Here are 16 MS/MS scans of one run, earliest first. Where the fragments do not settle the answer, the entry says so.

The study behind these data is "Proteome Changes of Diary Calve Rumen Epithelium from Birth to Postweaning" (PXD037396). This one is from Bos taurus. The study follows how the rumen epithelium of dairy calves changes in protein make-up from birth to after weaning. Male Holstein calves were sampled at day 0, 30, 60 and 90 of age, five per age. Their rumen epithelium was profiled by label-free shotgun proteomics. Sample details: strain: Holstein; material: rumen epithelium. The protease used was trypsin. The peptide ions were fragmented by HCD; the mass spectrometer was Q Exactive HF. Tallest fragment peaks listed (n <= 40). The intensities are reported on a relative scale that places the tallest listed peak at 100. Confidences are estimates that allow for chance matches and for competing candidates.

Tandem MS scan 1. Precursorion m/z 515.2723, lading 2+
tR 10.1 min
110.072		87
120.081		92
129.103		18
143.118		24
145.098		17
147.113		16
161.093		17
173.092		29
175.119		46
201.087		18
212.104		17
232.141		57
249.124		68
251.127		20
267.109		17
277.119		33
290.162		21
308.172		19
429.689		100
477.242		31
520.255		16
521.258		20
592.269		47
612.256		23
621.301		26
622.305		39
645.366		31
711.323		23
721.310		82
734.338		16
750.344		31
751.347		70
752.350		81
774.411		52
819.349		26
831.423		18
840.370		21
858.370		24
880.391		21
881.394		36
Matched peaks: 175.119 -> y1 +R | 645.366 -> y5 | 774.411 -> y6 +E
Suggested sequence: GTPEKVNER
Match probability: 65%
Alternative assignments: nothing close
Neutral mass: 1028.530 Da

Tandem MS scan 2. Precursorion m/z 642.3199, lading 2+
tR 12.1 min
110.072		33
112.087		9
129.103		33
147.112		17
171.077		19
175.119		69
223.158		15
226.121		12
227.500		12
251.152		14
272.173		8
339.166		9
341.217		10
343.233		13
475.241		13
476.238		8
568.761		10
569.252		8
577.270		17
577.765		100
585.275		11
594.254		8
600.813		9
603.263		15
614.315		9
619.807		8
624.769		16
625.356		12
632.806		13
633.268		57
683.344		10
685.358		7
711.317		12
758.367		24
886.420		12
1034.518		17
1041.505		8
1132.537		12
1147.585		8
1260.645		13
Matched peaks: -
Suggested sequence: unassigned
Neutral mass: 1282.625 Da

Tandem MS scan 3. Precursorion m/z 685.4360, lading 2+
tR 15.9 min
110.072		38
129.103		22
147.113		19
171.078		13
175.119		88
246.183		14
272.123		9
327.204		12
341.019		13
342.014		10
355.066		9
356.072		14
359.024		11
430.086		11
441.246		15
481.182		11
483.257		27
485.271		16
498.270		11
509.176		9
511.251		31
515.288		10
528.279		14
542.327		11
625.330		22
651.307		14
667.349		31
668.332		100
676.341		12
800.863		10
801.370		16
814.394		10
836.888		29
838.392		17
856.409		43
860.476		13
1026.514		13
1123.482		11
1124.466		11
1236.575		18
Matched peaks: -
Suggested sequence: no peptide assigned
Neutral mass: 1368.857 Da

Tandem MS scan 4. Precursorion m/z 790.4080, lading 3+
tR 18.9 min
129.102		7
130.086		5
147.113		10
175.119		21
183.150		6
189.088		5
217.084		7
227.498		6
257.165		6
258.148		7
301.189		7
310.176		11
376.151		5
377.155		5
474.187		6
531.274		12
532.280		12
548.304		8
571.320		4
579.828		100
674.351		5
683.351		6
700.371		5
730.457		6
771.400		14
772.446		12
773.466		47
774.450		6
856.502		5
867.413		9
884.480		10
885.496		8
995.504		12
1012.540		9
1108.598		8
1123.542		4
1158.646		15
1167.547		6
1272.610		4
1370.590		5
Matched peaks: -
Suggested sequence: unassigned
Neutral mass: 2368.202 Da

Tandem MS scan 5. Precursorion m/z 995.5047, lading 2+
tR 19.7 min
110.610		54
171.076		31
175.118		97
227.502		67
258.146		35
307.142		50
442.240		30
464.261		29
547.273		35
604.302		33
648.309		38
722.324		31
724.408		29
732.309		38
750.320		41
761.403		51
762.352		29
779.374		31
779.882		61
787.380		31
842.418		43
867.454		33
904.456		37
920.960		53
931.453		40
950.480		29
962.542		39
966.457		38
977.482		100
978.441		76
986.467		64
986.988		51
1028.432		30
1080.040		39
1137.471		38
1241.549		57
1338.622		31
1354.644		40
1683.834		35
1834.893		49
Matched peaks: 307.142 -> y2 +C[+57.0215]K | 1028.432 -> y9 | 1241.549 -> y11 +GR | 1354.644 -> y12 +I | 258.146 -> b3 +GLS | 962.542 -> b9 | 1683.834 -> b16 | 842.418 -> b16++ | 986.467 -> precursor-H2O++ | 986.988 -> precursor-NH3++
Suggested sequence: GLSLQHIGRPHSGIDDC[+57.0215]K
Match probability: 75%
Alternative assignments: nothing close
Neutral mass: 1988.995 Da

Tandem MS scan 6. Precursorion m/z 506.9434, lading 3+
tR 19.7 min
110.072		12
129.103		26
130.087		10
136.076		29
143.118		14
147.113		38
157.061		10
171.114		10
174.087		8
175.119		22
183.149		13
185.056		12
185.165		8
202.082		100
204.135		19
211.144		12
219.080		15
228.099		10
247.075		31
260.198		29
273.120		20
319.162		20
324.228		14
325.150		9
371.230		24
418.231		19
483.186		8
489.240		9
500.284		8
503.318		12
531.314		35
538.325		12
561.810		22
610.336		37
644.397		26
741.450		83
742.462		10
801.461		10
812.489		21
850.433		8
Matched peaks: 175.119 -> y1 +R | 561.810 -> y11++ | 610.336 -> y12++ +P | 171.114 -> b2 +GL | 418.231 -> b9++ | 143.118 -> a2
Suggested sequence: GLEPGGAPRPNLGQR
Match probability: 85%
Alternative assignments: nothing close
Cleavages seen: 5 of 14; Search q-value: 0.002; Neutral mass: 1517.808 Da; Order not fixed by the main ion series: G1-L2, G5-R9, P10-Q14
Likely co-fragmented peptide: SNAPILVDGK, charge 2, m/z 507.29; its peaks: 147.113 -> y1 | 202.082 -> b2 | 204.135 -> y2 | 273.120 -> b3 | 319.162 -> y3 | 531.314 -> y5 | 644.397 -> y6 | 741.450 -> y7 | 812.489 -> y8

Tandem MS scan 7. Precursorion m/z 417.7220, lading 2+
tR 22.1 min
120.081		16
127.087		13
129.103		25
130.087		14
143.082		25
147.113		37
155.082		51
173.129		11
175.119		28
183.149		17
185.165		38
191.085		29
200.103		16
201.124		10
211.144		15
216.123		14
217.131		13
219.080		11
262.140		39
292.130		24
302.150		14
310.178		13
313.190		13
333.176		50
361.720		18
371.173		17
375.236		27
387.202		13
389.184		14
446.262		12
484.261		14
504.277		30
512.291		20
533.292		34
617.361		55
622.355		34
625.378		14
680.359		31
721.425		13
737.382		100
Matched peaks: -
Suggested sequence: unidentified
Neutral mass: 833.429 Da

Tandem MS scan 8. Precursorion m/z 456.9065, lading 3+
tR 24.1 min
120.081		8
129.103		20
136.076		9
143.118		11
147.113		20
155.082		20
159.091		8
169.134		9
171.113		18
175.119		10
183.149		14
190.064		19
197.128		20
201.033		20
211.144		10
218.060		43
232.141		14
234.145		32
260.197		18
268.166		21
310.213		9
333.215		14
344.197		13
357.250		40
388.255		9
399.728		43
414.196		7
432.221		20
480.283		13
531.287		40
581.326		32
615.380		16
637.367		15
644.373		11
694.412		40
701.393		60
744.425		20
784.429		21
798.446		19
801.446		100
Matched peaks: -
Suggested sequence: unidentified
Neutral mass: 1367.698 Da
Some peaks fit a peptide that may have been co-isolated: LGENLQLK, charge 2, m/z 457.77; its peaks: 147.113 -> y1 | 171.113 -> b2 | 260.197 -> y2 | 388.255 -> y3 | 414.196 -> b4 | 615.380 -> y5 | 744.425 -> y6 | 801.446 -> y7

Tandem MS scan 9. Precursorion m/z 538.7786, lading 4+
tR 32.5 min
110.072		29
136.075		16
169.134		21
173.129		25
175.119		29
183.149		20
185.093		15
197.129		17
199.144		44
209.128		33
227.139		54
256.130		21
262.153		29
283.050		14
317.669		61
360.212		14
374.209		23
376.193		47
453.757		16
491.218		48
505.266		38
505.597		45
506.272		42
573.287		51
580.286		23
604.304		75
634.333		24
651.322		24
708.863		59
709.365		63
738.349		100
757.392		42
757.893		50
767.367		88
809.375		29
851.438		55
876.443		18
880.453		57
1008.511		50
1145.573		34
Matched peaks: -
Suggested sequence: no peptide assigned
Neutral mass: 2151.085 Da
Some peaks fit a peptide that may have been co-isolated: VPSAIHQLYLDSNR, charge 3, m/z 538.29; its peaks: 175.119 -> y1 | 197.129 -> b2 | 376.193 -> y3 | 491.218 -> y4 | 604.304 -> y5 | 767.367 -> y6 | 880.453 -> y7 | 1008.511 -> y8 | 1145.573 -> y9

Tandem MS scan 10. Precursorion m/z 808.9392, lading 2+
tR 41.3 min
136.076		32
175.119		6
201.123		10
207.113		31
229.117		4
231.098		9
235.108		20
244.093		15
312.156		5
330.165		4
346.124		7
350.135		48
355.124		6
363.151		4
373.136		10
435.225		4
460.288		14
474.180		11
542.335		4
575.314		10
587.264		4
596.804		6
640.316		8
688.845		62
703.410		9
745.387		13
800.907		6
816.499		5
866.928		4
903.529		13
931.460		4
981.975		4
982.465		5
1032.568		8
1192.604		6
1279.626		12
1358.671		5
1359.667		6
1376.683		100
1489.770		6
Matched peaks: -
Suggested sequence: not identified
Neutral mass: 1615.864 Da
Some peaks fit a peptide that may have been co-isolated: YADLTEDQLPSC[+57.0215]ESLKDTIAR, charge 3, m/z 809.06; its peaks: 175.119 -> y1 | 235.108 -> b2 | 350.135 -> b3 | 460.288 -> y4 | 575.314 -> y5 | 703.410 -> y6 | 816.499 -> y7 | 903.529 -> y8 | 1032.568 -> y9 | 1192.604 -> y10 | 1279.626 -> y11 | 1376.683 -> y12 | 1489.770 -> y13

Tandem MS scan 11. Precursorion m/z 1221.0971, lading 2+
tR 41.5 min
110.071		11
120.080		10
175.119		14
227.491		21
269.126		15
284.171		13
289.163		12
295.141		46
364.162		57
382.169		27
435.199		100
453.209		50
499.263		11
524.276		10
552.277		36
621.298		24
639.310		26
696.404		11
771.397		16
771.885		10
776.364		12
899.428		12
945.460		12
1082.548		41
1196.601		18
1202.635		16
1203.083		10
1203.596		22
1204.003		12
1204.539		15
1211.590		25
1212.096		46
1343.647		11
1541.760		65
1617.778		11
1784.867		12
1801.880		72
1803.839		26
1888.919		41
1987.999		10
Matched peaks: -
Suggested sequence: unidentified
Neutral mass: 2440.180 Da

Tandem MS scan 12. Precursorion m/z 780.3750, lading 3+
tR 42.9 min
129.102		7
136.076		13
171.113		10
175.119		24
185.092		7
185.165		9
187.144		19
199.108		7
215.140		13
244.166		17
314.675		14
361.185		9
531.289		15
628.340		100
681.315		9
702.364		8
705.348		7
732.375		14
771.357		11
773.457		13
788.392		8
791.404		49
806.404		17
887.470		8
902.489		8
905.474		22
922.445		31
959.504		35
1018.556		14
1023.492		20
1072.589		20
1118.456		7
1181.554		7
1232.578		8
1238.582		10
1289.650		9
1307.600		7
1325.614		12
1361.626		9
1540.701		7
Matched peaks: -
Suggested sequence: unknown
Neutral mass: 2338.103 Da

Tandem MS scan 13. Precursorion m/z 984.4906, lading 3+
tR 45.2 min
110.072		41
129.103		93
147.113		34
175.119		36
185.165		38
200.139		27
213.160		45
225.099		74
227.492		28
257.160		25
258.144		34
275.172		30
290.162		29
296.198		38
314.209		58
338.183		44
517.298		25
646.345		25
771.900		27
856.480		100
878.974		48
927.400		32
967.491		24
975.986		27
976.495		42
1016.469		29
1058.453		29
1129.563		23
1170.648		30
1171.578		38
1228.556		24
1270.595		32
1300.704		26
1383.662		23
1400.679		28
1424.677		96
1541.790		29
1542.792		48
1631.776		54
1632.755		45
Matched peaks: -
Suggested sequence: not identified
Neutral mass: 2950.450 Da

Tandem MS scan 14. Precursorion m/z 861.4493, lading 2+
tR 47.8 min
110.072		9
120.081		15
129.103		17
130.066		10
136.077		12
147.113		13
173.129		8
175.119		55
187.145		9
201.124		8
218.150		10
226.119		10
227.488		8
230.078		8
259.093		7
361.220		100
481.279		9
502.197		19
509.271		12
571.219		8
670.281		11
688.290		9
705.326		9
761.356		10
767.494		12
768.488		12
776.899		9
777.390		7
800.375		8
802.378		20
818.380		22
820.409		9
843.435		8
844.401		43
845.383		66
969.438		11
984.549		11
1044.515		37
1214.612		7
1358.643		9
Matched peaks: -
Suggested sequence: no confident match
Neutral mass: 1720.884 Da

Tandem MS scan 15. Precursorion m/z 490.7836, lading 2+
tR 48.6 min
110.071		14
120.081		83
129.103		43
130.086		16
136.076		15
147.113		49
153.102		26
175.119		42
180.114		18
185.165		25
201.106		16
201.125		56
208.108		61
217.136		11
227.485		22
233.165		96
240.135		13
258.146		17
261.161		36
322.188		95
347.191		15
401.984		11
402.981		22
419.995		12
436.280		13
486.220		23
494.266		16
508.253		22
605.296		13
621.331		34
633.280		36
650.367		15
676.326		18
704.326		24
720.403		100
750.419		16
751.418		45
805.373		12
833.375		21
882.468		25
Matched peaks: 175.119 -> y1 +R | 322.188 -> y2 +F | 508.253 -> y4 +AD | 621.331 -> y5 +I | 720.403 -> y6 +V | 261.161 -> b2 +FI | 233.165 -> a2 | 120.081 -> F immonium
Suggested sequence: FIVIADFR
Match probability: 85%
Alternative assignments: nothing close
Cleavages seen: 5 of 7; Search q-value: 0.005; Neutral mass: 979.553 Da; Order not fixed by the main ion series: F1-I2, A5-D6

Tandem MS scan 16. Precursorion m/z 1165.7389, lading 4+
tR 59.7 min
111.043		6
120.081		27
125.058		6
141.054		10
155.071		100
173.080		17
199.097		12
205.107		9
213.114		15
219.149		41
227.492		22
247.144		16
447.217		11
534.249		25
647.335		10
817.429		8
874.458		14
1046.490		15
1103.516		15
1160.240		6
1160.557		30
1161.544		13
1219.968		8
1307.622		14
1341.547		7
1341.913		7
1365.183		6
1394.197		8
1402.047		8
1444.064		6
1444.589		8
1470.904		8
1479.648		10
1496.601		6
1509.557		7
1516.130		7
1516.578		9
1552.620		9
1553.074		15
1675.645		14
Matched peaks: -
Suggested sequence: unknown
Neutral mass: 4658.926 Da